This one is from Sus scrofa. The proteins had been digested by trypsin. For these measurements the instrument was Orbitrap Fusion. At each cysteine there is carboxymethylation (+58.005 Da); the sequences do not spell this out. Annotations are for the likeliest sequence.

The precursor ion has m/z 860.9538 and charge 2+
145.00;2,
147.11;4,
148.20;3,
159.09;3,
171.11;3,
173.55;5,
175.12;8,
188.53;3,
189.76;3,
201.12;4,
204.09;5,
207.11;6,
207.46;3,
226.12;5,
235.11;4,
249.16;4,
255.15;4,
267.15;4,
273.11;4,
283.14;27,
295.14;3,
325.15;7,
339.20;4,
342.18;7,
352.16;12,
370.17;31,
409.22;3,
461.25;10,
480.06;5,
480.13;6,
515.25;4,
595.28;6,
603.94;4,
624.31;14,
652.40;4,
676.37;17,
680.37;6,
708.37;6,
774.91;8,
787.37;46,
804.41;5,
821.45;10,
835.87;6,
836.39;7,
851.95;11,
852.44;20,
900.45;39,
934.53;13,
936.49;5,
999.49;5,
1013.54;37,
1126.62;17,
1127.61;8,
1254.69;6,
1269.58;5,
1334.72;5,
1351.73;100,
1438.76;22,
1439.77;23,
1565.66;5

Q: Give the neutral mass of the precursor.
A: 1719.893 Da, which is the difference m/z − 1.00728 multiplied by 2.

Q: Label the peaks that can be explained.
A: 175.12: y1 +R; 461.25: y4 +ATN; 624.31: y5 +Y; 787.37: y6 +Y; 900.45: y7 +I; 1013.54: y8 +L; 1126.62: y9 +L; 1254.69: y10 +Q; 1351.73: y11 +P; 676.37: y11(2+); 1438.76: y12 +S; 283.14: b3 +PGQ; 370.17: b4 +S; 595.28: b6 +PQ; 708.37: b7 +L; 821.45: b8 +L; 934.53: b9 +I; 774.91: y13-H2O(2+); 352.16: b4-H2O; 255.15: a3; 342.18: a4; 680.37: a7; 851.95: precursor-H2O(2+); 852.44: precursor-NH3(2+); 207.11: internal YA-CO; 226.12: internal PQ; 235.11: internal YA; 339.20: internal PQL; 1439.77: y12 isotope

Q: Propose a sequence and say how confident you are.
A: {"PGQSPQLLIYYATNR": 0.99}

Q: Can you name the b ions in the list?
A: b3, b4, b6, b7, b8 and b9.